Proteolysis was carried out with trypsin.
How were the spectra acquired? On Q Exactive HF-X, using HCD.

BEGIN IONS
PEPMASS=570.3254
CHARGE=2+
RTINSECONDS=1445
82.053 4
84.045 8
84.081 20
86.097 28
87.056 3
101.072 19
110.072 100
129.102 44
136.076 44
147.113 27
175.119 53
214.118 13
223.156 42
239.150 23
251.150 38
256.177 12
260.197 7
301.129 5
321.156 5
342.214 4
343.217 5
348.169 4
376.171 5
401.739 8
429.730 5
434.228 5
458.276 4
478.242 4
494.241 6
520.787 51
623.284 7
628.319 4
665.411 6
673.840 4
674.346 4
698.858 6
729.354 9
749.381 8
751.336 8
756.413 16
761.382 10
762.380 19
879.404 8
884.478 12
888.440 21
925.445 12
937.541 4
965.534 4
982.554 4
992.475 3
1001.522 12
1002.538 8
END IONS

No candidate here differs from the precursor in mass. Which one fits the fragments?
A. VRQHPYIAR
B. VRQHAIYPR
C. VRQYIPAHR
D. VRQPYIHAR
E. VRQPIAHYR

Option E. b and y ion matches: 6 for A, 6 for B, 6 for C, 6 for D and 8 for E.

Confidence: 98%
Marked peaks:
110.07,immonium H
175.12,y1
520.79,y8(2+)
136.08,immonium Y
86.10,immonium L/I
239.15,b2-17
101.07,immonium Q
756.41,y6
256.18,b2
884.48,y7
84.05,immonium Q-17
401.74,b7(2+)
665.41,b6
301.13,HY internal
434.23,y7-17(2+)
321.16,y2-17
965.53,b8
937.54,a8